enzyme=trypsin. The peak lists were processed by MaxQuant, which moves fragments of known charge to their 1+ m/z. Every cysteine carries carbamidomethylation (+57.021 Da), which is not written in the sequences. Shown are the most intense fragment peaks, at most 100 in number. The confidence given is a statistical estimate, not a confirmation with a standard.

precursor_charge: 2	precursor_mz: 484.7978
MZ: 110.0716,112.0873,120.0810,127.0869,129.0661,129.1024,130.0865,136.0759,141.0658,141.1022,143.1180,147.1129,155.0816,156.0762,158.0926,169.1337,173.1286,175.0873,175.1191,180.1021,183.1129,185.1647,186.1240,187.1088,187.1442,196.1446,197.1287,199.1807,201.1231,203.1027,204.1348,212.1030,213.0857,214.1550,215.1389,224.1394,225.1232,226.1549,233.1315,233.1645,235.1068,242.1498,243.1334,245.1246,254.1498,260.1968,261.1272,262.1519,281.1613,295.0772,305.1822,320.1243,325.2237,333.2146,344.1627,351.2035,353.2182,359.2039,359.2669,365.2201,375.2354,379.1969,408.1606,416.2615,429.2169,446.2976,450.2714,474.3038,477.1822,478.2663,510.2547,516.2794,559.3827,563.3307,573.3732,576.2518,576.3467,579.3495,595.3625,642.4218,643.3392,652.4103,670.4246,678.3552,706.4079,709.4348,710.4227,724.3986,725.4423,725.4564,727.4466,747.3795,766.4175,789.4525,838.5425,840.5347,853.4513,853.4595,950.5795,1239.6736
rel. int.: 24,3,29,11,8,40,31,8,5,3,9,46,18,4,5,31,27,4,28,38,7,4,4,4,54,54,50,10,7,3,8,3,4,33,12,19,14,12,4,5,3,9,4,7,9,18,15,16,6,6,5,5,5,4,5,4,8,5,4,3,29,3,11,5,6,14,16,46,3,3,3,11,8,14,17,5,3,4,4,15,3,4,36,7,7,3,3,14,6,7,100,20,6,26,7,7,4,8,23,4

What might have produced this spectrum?
- QLGPVVISR, probability 0.99

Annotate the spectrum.
112.0873: Imm-R-NH3
158.0926: y1-NH3
175.1191: y1
214.1550: a2
224.1394: b2-H2O
225.1232: b2-NH3
242.1498: b2
245.1246: y2-NH3
254.1498: int(GPV)
262.1519: y2
281.1613: b3-H2O
353.2182: int(GPVV)
375.2354: y3
379.1969: b4-NH3
474.3038: y4
478.2663: b5-NH3
573.3732: y5
576.3467: b6-H2O
652.4103: y6-H2O
670.4246: y6
709.4348: y7-H2O
710.4227: y7-NH3
727.4466: y7
840.5347: y8